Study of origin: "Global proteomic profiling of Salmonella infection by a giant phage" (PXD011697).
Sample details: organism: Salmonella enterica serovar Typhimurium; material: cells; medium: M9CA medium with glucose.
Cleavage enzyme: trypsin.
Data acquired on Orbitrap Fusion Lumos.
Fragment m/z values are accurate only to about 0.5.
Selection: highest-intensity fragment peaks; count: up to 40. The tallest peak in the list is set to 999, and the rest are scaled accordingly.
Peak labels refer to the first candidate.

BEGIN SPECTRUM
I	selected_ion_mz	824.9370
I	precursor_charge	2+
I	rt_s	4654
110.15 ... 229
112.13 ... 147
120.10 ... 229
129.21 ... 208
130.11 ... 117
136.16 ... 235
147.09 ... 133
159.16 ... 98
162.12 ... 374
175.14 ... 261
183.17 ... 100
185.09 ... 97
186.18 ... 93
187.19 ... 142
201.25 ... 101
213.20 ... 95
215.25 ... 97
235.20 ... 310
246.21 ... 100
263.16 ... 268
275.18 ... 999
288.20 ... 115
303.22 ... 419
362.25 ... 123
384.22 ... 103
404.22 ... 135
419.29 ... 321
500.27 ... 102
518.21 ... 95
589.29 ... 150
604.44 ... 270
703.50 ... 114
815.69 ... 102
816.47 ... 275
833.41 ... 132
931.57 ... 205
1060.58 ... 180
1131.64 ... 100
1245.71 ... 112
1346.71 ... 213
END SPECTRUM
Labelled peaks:
112.13	a1
120.10	immonium F
136.16	immonium Y
175.14	y1
275.18	a2
303.22	b2
404.22	b3
419.29	y3
500.27	b4-H2O
518.21	b4
589.29	b5
604.44	y5
703.50	y6
833.41	b7
931.57	y8
1060.58	y9
1131.64	y10
1245.71	y11
1346.71	y12
Best candidate: [Delta:H(2)C(2)]-IYTNAEDLVGKPFR [85%]; anything else [15%]
Calculated mass: 1647.8621 Da; Mass error: -1.6 ppm; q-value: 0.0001; Measured neutral mass: 1647.859 Da